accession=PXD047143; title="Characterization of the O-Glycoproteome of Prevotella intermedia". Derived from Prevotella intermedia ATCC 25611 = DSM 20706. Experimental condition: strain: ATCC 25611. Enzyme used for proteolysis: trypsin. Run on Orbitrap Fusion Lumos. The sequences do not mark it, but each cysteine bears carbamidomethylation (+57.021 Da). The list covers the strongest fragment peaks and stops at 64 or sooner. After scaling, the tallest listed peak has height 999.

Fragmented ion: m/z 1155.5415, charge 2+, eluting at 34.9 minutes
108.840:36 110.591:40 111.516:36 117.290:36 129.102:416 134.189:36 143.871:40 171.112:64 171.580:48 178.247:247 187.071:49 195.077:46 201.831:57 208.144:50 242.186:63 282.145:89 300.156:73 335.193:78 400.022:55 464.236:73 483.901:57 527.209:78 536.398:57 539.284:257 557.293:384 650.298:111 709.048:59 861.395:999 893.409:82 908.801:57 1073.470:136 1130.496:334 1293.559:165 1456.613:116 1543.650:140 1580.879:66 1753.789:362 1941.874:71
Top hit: [Acetyl]-GSIKEPLSYYGPDPNGEETSK [85%]
Monoisotopic mass: 2309.0699 Da; Mass error: -0.6 ppm; Intensity explained: 76%; Bond coverage: 12 of 20; Precursor neutral mass: 2309.068 Da
Annotation: 335.193 = y(3)+, 464.236 = y(4)+, 650.298 = y(6)+, 861.395 = y(8)+, 1073.470 = y(10)+, 1130.496 = y(11)+, 1293.559 = y(12)+, 1456.613 = y(13)+, 1543.650 = y(14)+, 1753.789 = y(16)+, 187.071 = b(2)+, 300.156 = b(3)+, 557.293 = b(5)+, 129.102 = y(1)-H2O+, 282.145 = b(3)-H2O+, 539.284 = b(5)-H2O+, 242.186 = internal IK, 527.209 = internal PNGEE